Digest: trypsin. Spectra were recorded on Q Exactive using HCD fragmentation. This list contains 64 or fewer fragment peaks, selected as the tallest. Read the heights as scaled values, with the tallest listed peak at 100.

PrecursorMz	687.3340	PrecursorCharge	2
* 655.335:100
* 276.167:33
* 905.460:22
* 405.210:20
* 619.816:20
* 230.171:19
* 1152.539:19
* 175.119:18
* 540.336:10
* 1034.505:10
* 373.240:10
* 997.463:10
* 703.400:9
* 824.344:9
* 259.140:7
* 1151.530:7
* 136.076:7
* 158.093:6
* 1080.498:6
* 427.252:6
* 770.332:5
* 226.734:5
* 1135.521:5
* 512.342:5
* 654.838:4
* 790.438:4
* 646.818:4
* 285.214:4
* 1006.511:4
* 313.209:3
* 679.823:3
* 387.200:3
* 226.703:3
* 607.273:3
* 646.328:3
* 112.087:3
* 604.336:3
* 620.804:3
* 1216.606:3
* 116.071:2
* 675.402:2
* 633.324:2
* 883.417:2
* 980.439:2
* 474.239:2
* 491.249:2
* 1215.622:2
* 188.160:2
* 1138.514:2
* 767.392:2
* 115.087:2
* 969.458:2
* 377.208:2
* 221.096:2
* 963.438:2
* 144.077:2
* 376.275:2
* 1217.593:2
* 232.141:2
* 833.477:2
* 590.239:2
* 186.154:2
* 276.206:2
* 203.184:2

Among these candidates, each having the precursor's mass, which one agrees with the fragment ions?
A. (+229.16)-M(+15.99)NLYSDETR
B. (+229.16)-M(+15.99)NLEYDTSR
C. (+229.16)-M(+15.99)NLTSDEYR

Pick A, (+229.16)-M(+15.99)NLYSDETR. b and y ions matched in the spectrum: 12 for A, 7 for B and 7 for C.

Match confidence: 90%
Fragment matches:
y1	175.119
y2	276.167
y3	405.210
y5	607.273
y6	770.332
y7	883.417
y8	997.463
b1	377.208
b2	491.249
b3	604.336
b4	767.392
b6	969.458
y1-NH3	158.093
y2-NH3	259.140
y3-H2O	387.200
y5-NH3	590.239
y8-NH3	980.439
b2-CH4SO	427.252
b3-CH4SO	540.336
b4-CH4SO	703.400
b5-CH4SO	790.438
b6-CH4SO	905.460
b7-CH4SO	1034.505
b7-H2O	1080.498
precursor-CH4SO^2+	655.335
imm. R-NH3	112.087
imm. Y	136.076
whole tag	230.171